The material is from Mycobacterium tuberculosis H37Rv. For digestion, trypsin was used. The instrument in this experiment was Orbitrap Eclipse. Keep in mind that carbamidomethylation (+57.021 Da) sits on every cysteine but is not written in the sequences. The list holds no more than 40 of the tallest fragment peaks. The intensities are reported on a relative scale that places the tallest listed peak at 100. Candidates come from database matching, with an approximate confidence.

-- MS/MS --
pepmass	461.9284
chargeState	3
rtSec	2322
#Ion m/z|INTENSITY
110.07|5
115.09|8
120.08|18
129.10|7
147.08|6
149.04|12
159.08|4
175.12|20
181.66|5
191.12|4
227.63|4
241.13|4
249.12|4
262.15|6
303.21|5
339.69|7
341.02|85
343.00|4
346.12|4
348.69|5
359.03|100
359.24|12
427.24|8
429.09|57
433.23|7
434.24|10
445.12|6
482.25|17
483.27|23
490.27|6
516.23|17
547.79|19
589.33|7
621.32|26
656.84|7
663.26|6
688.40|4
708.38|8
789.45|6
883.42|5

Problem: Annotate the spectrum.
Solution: 110.07 imm H | 175.12 y1+ | 241.13 b2-NH3+ | 262.15 y2+ | 339.69 b6-H2O++ | 348.69 b6++ | 482.25 b4+ | 490.27 y4+ | 589.33 y5+ | 688.40 y6+ | 789.45 y7+

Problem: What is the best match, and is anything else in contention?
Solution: RTSHITVVVESR (secure)

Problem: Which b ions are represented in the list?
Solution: b4 and b6.

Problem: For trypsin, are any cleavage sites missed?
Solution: Uncut after R1; total 1.

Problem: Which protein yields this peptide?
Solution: Large ribosomal subunit protein uL22 (rplV, P9WHC1), residues 109 to 120.

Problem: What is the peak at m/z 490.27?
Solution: Assignment for m/z 490.27: y4+, i.e. the last 4 residues (VESR), charge 1+.